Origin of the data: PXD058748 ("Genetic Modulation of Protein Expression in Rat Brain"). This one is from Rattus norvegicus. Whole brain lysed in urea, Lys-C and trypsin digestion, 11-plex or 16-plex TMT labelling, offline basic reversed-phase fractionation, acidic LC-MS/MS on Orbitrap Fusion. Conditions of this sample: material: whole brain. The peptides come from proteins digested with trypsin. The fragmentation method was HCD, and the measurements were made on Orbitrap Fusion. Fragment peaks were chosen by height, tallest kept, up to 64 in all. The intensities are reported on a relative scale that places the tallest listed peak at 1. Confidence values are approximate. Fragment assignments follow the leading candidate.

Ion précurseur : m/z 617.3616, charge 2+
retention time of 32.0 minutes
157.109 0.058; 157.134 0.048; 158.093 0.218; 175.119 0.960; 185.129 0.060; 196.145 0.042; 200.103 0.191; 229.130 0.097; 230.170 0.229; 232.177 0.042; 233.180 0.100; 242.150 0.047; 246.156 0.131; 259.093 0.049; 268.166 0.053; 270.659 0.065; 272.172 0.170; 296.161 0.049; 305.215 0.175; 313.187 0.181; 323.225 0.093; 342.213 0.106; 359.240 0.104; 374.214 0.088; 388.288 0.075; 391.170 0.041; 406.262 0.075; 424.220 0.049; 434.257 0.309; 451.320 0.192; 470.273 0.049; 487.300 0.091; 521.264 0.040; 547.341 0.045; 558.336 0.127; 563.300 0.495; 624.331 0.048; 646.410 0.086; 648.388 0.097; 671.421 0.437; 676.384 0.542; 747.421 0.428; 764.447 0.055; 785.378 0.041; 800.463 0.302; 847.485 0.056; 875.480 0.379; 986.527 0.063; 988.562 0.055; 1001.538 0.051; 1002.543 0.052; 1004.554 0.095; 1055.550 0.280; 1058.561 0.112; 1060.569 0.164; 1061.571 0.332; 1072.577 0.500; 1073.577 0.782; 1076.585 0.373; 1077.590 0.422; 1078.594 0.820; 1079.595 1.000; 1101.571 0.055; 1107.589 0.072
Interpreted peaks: y1-H2O 157.109; y1-NH3 158.093; y1 175.119; y2-NH3 229.130; y2 246.156; cleaved tag 305.215; int IAQ 313.187; y3-NH3 342.213; y3 359.240; a1 406.262; b1 434.257; y4-NH3 470.273; y4 487.300; y5 558.336; b2 563.300; a3 648.388; y6 671.421; b3 676.384; b4 747.421; y7 800.463; a5 847.485; b5 875.480; b6 988.562
Best match: [TMTpro]-EEIAQLAR (0.99)
Elemental formula: C47[13C]7H93N13[15N]2O17
Theoretical neutral mass: 1232.7049 Da
Error: +3.0 ppm
Explained intensity: 43%
Neutral mass: 1232.709 Da
Residues the ladder does not order: none